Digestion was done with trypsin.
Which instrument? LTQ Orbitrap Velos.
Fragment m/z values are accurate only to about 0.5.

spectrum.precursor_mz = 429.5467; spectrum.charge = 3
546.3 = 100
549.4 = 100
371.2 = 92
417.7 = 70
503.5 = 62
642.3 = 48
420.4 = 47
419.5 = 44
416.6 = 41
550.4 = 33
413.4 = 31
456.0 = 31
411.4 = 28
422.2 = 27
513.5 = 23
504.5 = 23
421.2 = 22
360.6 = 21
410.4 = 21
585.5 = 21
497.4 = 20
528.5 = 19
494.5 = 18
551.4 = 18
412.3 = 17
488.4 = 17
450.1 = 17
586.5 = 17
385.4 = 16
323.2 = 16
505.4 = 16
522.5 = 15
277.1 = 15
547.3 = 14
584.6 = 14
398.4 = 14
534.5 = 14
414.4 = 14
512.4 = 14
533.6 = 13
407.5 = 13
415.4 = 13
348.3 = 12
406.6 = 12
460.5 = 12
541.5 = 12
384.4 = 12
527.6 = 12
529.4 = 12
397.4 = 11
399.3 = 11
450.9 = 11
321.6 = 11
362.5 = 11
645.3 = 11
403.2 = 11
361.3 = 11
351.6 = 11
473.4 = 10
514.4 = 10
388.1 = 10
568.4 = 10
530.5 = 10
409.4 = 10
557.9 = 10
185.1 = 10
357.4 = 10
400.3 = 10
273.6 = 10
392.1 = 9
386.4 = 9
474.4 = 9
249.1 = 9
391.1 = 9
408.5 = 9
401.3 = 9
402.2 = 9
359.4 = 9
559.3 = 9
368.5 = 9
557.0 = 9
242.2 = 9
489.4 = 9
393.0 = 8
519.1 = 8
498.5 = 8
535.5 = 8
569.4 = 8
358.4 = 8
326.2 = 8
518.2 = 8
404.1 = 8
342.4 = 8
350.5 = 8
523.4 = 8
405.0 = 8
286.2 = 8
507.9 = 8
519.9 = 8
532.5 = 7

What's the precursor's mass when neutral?
It comes to 1285.618 Da, via (m/z − 1.00728) × 3.

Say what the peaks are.
286.2 b5 2+ | 371.2 b7 2+ | 473.4 y8 2+ | 546.3 y4 | 547.3 y4 M+1 | 642.3 b6 | 645.3 y5

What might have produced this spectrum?
NNLDNAVEELR
Confidence: 0.99
Alternatives: -

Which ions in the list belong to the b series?
b5, b6 and b7.

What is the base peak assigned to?
The ion y4 accounts for m/z 546.3: the last 4 residues (EELR), charge 1+.